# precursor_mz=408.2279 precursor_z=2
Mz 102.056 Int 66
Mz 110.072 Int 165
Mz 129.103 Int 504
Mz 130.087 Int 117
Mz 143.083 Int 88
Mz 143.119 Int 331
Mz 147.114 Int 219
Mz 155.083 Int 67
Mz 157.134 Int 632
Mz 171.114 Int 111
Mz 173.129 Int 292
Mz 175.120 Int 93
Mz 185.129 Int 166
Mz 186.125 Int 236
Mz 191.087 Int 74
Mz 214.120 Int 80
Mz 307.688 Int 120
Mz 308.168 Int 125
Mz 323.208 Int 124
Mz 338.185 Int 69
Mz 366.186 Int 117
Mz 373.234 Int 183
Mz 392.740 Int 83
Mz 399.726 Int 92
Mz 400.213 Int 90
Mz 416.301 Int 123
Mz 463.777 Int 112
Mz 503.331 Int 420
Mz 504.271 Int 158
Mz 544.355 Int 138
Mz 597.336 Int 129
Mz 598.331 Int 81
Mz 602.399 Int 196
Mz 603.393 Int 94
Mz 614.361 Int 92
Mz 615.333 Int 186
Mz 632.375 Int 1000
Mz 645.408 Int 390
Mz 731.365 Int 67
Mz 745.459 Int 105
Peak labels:
147.114	y1 +K
615.333	y5
308.168	y5(2+)
338.185	b3 +TVH
129.103	y1-H2O
130.087	y1-NH3
173.129	a2
110.072	imm H
Match: TVHSIMK (prob. 90%)
PTMs: none; Chemical formula: C35H62N10O10S; Calculated monoisotopic mass: 814.4371 Da; Precursor mass error: +5.1 ppm; Intensity explained: 22%; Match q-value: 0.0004; Observed mass: 814.441 Da; Order not fixed by the main ion series: T1-V2, S4-M6

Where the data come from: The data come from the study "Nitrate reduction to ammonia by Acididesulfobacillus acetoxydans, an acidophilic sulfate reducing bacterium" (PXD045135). In terms of species, the sample is from Acididesulfobacillus acetoxydans. Sample conditions: strain: DSM 29876; material: cells; medium: anoxic basal medium with glycerol and yeast extract; time: mid-exponential phase; treatment: nitrate as electron acceptor (20 mM nitrate). Protein cleavage by trypsin. Fragment spectra were generated by HCD and measured on Orbitrap Exploris 480.